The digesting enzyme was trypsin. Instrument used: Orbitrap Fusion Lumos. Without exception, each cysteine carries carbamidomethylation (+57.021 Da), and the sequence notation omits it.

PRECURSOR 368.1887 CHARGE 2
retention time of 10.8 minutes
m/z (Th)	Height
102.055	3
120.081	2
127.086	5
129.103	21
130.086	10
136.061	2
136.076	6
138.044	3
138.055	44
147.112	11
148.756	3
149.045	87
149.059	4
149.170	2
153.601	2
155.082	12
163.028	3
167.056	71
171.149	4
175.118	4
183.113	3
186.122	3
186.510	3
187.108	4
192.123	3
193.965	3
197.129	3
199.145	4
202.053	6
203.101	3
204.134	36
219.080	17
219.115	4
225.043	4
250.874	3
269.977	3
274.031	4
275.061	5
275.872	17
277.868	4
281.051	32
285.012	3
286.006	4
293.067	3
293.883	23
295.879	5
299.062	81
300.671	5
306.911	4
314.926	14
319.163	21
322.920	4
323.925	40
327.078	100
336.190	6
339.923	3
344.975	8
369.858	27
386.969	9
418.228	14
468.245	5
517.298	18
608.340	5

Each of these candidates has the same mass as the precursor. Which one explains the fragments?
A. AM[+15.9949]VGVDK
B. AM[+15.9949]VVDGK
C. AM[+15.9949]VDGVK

The peptide is AM[+15.9949]VVDGK (B).

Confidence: 99%
Ion assignments: y2 at 204.134; y3 at 319.163; y1-H2O at 129.103; y5 at 517.298; b2 at 219.080; y4 at 418.228; b2-CH4SO at 155.082; y1 at 147.112; y1-NH3 at 130.086; parent-CH4SO 2+ at 336.190; b5-CH4SO at 468.245; y2-NH3 at 187.108; y2-H2O at 186.122